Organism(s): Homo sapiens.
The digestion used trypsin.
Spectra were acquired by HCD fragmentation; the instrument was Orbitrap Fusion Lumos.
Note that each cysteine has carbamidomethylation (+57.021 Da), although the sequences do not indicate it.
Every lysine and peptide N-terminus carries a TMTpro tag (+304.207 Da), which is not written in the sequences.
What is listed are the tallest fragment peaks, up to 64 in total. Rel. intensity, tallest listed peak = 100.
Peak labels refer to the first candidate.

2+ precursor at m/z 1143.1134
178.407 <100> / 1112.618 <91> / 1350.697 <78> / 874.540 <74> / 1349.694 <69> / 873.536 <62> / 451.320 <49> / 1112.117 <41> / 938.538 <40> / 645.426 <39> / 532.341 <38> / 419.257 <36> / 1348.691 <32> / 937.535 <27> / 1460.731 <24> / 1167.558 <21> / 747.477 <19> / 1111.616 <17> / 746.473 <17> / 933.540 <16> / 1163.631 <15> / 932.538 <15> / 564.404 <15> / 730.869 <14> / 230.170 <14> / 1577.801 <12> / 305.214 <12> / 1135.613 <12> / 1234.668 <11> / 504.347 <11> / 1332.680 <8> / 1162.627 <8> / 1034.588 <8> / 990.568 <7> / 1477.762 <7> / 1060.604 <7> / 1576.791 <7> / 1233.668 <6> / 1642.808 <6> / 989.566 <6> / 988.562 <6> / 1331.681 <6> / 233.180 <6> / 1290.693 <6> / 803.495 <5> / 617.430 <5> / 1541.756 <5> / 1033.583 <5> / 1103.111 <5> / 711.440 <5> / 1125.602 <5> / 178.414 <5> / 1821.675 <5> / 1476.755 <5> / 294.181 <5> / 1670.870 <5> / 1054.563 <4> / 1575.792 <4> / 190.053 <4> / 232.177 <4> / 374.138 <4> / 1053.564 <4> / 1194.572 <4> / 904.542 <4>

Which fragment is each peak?
y1 451.320, y2 564.404, y3 711.440, y5 937.535, b1 419.257, b2 532.341, b3 645.426, b4 746.473, b5 803.495, b6 932.538, b7 1033.583, b8 1162.627, b9 1233.668, b10 1348.691, y5-CH4SO 873.536, y6-CH4SO 988.562, a2 504.347, a3 617.430, a6 904.542, int. PEM(ox) 374.138, cleaved tag 305.214, b6 13C 933.540, y6-CH4SO 13C 989.566, y6-CH4SO 13C2 990.568

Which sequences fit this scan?
NLLTGETEADPEM(ox)IK [99%]

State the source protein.
Putative lipid scramblase CLPTM1 (CLPTM1, O96005), residues 210 to 224.

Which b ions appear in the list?
b1, b2, b3, b4, b5, b6, b7, b8, b9 and b10.

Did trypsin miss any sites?
No.